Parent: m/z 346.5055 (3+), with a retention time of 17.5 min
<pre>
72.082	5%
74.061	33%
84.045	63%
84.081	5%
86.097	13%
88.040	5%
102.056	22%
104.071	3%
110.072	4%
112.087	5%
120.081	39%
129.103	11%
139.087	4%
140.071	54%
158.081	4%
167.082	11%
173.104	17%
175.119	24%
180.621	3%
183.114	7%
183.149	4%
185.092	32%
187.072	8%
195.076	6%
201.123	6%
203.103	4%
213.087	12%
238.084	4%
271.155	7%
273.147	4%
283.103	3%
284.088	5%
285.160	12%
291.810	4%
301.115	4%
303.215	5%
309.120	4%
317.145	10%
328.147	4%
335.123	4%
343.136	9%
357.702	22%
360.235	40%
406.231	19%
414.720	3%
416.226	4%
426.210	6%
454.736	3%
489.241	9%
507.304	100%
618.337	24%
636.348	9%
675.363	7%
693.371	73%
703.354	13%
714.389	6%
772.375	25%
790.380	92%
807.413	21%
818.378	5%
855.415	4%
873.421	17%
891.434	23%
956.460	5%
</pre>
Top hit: ETNGEFGKR [99%]
Chemical formula: C43H68N14O16 | Matched intensity: 63% | Source protein: Heterogeneous nuclear ribonucleoprotein K (HNRNPK, P61978) | Location: 14-22 | Protein's organism: Homo sapiens
Peak identities: 74.061 Imm-T, 84.045 Imm-E-H2O, 84.081 Imm-K-NH3, 102.056 a1+, 112.087 Imm-R-NH3, 120.081 Imm-F, 175.119 y1+, 180.621 y3++, 187.072 int GE, 203.103 a2+, 213.087 b2-H2O+, 283.103 int NGE-H2O, 301.115 int NGE, 303.215 y2+, 317.145 a3+, 360.235 y3+, 454.736 y8++, 507.304 y4+, 618.337 y5-H2O+, 636.348 y5+, 675.363 y6-H2O+, 693.371 y6+, 790.380 y7-NH3+, 807.413 y7+, 891.434 y8-NH3+

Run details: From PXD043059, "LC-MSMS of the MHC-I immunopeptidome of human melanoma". The sample derives from Homo sapiens. The sample: extract: MHC class I immunoprecipitated peptides. These peptides were analyzed without prior protease digestion. Run on orbitrap.